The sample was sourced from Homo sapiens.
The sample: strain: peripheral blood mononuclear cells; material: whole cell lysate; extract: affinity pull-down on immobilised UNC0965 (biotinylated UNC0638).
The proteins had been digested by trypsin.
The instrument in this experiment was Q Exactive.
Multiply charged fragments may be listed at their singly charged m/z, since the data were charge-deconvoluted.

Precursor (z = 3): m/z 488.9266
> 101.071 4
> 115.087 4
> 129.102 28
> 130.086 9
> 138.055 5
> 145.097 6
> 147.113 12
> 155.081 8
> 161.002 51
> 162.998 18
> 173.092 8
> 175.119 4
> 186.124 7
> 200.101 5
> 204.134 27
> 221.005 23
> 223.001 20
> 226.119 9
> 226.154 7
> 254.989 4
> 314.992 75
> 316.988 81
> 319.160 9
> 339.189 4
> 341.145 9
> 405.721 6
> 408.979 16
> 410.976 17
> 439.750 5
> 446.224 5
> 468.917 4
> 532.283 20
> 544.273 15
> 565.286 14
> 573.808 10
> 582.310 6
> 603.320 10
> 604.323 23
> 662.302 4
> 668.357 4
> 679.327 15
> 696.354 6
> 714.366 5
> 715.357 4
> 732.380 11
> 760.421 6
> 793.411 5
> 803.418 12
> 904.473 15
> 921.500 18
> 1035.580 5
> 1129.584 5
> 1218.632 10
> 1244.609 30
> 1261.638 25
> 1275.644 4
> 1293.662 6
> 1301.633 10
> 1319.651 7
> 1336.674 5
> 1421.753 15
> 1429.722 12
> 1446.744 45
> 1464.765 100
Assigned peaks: 147.113 is y1 +K | 204.134 is y2 +G | 319.160 is y3 +D | 544.273 is y5 +PQ | 582.310 is b4 | 696.354 is b5 +N | 793.411 is b6 +P | 921.500 is b7 +K | 573.808 is b9++ +PQ | 1261.638 is b10 +D | 129.102 is y1-H2O | 130.086 is y1-NH3 | 186.124 is y2-H2O | 339.189 is b2-NH3 | 565.286 is b4-NH3 | 679.327 is b5-NH3 | 904.473 is b7-NH3 | 1129.584 is b9-NH3 | 1244.609 is b10-NH3 | 1301.633 is b11-NH3 | 668.357 is a5 | 1464.765 is prec | 341.145 is internal PEN | 101.071 is imm Q
Peptide matches: {"(carb)-RRPENPKPQDGK": 0.70, "none of these": 0.30}